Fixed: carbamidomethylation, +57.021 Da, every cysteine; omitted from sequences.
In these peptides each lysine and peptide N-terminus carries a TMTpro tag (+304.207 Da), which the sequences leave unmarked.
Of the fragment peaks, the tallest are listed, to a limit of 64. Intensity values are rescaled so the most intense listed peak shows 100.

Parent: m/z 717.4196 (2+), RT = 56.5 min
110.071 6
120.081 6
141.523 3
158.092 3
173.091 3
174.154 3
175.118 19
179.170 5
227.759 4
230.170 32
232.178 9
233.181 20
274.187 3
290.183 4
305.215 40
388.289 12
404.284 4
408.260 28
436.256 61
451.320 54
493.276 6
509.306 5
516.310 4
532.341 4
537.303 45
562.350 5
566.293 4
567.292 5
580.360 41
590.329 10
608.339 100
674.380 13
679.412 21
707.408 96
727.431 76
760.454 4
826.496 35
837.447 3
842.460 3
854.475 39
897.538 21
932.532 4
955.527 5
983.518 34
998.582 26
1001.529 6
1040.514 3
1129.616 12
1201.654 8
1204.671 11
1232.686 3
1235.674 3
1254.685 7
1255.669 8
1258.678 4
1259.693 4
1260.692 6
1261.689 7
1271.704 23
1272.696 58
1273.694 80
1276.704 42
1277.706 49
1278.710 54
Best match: MTAVFEK
Match confidence: very high
Mods: only the fixed ones
Mass error: +0.1 ppm
Backbone bonds with an ion: 6 of 6
Source protein: Protein phosphatase 1 regulatory subunit 21 (PPP1R21, Q6ZMI0)
Location: 391-397
Protein's organism: Homo sapiens
Neutral mass: 1432.825 Da
Explained peaks:
451.320,y1
580.360,y2
727.431,y3
826.496,y4
897.538,y5
998.582,y6
436.256,b1
537.303,b2
608.339,b3
707.408,b4
854.475,b5
983.518,b6
562.350,y2-H2O
590.329,b3-H2O
408.260,a1
509.306,a2
679.412,a4
955.527,a6
173.091,internal-TA
120.081,imm F
305.215,tag ion

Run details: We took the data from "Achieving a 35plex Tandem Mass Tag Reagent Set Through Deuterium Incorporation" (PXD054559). The material is from Homo sapiens. Experimental condition: material: cells. Protease for the digest: trypsin. Fragmentation | HCD.